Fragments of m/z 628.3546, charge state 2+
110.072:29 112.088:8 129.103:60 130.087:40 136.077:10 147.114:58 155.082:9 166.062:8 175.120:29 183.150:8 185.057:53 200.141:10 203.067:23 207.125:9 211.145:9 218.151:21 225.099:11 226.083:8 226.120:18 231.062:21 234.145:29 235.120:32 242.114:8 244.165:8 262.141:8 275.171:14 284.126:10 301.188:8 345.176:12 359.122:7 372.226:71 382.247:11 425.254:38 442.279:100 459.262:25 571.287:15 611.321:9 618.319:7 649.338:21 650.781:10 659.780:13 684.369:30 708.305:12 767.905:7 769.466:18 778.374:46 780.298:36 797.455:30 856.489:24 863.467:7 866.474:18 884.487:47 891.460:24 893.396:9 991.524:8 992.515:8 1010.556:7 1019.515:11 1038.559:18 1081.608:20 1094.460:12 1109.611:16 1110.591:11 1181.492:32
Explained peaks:
- immonium R-NH3, 112.088
- y1-H2O, 129.103
- y1-NH3, 130.087
- y1, 147.114
- y2-H2O, 200.141
- y2, 218.151
- internal PGA, 226.120
- internal SPG, 242.114
- y3, 275.171
- y4, 372.226
- y5, 459.262
- b5, 571.287
- b6, 684.369
- a7, 769.466
- b7, 797.455
- a8, 856.489
- b8-H2O, 866.474
- b8, 884.487
- b10, 1038.559
- a11, 1081.608
- b11, 1109.611
Best match: VRGEEIISPGAK - confident
PTMs: none
Molecular formula: C54H94N16O18
Mass error: +1.2 ppm
Share of listed intensity explained: 42%
Bonds covered: 7 of 11
Specificity: one end was not made by the enzyme
Order not fixed by the main ion series: V1-E5

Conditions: Digestion protease: trypsin. Fragmentation type: HCD.